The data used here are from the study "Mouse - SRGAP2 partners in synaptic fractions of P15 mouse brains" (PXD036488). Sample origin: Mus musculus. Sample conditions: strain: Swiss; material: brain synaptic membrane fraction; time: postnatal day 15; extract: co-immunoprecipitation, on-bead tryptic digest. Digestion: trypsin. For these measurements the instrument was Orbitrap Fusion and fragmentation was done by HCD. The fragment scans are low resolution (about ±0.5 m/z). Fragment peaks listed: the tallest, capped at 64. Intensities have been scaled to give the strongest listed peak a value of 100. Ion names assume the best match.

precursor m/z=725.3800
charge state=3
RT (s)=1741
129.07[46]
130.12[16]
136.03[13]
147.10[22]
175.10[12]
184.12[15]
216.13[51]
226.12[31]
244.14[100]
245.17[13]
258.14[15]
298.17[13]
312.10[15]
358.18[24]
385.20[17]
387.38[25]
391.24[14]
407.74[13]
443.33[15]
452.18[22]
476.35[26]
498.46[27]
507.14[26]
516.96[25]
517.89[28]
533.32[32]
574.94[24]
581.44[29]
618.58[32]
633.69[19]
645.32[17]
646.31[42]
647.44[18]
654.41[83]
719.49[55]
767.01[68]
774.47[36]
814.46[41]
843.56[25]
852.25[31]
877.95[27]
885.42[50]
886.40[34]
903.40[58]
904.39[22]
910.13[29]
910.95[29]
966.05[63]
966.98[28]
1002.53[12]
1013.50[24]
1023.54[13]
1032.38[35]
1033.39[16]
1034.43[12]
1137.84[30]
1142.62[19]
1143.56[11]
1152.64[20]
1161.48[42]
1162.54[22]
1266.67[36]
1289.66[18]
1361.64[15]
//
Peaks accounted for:
mz,ion
129.07,y1-H2O
147.10,y1
226.12,y2-H2O
244.14,y2
358.18,y3
391.24,b3
407.74,y7++
443.33,y8++ or b8-H2O++
452.18,b8++
498.46,y9-H2O++
507.14,y9++
516.96,b9++
533.32,b5
581.44,b10++
645.32,b11++
646.31,b6
647.44,b6 isotope
719.49,precursor-H2O+++
774.47,b7
814.46,y7
843.56,b15-H2O++
852.25,b15++
885.42,y8
886.40,y8 isotope
903.40,b8
904.39,b8 isotope
966.05,b17++
1013.50,y9
1032.38,b9
1033.39,b9 isotope
1142.62,y10
1143.56,y10 isotope
1161.48,b10
1162.54,b10 isotope
1289.66,b11
Best hit: SFRAALQEEEQASKQINPK
Assignment confidence: 99%
Modified residues: none; Monoisotopic mass: 2173.1127 Da; Mass error: +2.5 ppm; Bonds covered: 13 of 18; Organism: Mus musculus; Measured neutral mass: 2173.118 Da; Order not shown by the fragments: S1-R3, S13-Q15